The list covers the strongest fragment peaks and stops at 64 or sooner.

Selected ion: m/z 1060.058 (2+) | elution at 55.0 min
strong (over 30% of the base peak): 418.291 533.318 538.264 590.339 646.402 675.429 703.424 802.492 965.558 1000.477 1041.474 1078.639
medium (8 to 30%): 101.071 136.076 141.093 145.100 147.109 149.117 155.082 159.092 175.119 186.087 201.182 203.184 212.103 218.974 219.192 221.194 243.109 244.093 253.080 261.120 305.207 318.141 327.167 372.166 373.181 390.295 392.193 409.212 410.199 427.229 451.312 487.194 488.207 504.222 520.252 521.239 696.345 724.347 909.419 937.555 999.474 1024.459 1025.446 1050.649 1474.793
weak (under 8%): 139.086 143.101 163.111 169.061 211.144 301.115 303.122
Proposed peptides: {"(+304.21)-IDGIVYLPGGPTQWGQN": 0.99}
Mods: an iTRAQ 8-plex tag on the N-terminus
Formula: C90[13C]7H147N24[15N]O28
Calculated mass: 2118.1053 Da
Explained intensity: 61%
Backbone bonds with an ion: 10 of 16
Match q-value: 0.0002
Protein: Uncharacterized protein (C7M84_022289, A0A3R7MS62)
Location: 76-92
Protein's organism: Penaeus vannamei
Precursor neutral mass: 2118.101 Da
Peptide ends: one end was not made by the enzyme
Residues the ladder does not order: P8-Q13, Q16-N17
Peak labels: b5 at 802.492, b6 at 965.558, b4 at 703.424, b7 at 1078.639, b2 at 533.318, b1 at 418.291, y10 at 1041.474, b3 at 590.339, a4 at 675.429, a6 at 937.555, y10-NH3 at 1024.459, internal-GQ at 186.087, y4 at 504.222, imm W at 159.092, internal-QWG at 372.166, a1 at 390.295, y2-H2O at 243.109, a7 at 1050.649, y2-NH3 at 244.093, imm Q at 101.071, internal-PTQ at 327.167, y2 at 261.120, y3 at 318.141, internal-PGG at 212.103, y4-NH3 at 487.194, internal-PG at 155.082, imm Y at 136.076, internal-PGGPT at 410.199, y3-NH3 at 301.115, internal-LP at 211.144

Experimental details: The origin of the sample is Penaeus vannamei. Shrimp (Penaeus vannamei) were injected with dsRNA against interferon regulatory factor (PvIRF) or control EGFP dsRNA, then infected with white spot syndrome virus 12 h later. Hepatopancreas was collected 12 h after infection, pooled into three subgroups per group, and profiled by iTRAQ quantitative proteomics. Sample details: material: hepatopancreas; treatment: white spot syndrome virus infection; time: 12 h post infection. Digestion enzyme: trypsin. The peptides were measured on Q Exactive HF.